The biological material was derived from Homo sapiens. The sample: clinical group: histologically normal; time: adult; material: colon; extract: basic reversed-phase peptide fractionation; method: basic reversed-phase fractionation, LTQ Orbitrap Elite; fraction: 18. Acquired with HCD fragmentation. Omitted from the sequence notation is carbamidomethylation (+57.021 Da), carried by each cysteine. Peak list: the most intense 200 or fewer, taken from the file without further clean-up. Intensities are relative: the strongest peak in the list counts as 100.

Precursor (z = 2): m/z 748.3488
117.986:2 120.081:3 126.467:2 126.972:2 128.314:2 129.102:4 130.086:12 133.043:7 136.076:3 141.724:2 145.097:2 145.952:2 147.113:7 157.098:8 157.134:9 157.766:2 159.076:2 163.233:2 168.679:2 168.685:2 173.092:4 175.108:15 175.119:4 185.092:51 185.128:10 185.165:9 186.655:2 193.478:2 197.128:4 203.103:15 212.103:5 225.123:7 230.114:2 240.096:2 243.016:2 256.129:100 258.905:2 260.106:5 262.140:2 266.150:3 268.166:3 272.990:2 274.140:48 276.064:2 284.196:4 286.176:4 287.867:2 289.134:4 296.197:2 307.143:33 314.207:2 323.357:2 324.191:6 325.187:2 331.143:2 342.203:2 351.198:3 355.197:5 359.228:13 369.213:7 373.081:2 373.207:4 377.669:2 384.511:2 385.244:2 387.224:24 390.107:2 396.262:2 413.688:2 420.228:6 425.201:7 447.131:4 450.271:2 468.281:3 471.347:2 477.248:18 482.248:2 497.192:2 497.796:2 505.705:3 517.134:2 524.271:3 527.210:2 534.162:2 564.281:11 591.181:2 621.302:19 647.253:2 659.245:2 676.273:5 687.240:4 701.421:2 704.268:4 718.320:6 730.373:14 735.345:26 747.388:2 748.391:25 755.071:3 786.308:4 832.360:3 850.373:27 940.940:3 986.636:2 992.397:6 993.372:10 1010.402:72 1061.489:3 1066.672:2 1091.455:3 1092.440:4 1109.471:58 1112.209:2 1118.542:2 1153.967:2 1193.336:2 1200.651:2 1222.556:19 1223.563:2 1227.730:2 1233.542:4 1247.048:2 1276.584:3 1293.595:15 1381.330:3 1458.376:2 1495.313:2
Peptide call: TTALVCDNGSGLCK
Assignment confidence: 99%
Modified residues: only the fixed ones
Mass error: +1.6 ppm
Matched intensity: 74%
Bond coverage: 12 of 13
Protein's organism: Homo sapiens
Measured neutral mass: 1494.683 Da
Residues whose order the peaks leave open: none
Annotated peaks: y1-H2O = 129.10; y1-NH3 = 130.09; imm(C(cam)) = 133.04; internal TA-CO = 145.10; y1 = 147.11; internal AL-CO = 157.13; internal TA = 173.09; a2 = 175.11; b2-H2O = 185.09; internal AL = 185.13; b2 = 203.10; b3-H2O = 256.13; internal VC = 260.11; internal TAL-H2O = 268.17; b3 = 274.14; internal CD = 276.06; internal ALV = 284.20; internal TAL = 286.18; y2-H2O = 289.13; y2 = 307.14; internal GLC = 331.14; a4 = 359.23; b4-H2O = 369.21; internal TALV = 385.24; b4 = 387.22; internal CDN = 390.11; y3 = 420.23; internal CDNG = 447.13; b5-H2O = 468.28; y4 = 477.25; y9-NH3++ = 497.19; y9++ = 505.71; y5 = 564.28; y6 = 621.30; y7-NH3 = 718.32; y7 = 735.35; y8-H2O = 832.36; y8 = 850.37; y9-H2O = 992.40; y9-NH3 = 993.37; y9 = 1010.40; y10-H2O = 1091.46; y10-NH3 = 1092.44; y10 = 1109.47; y11 = 1222.56; y11 iso1 = 1223.56; y12 = 1293.60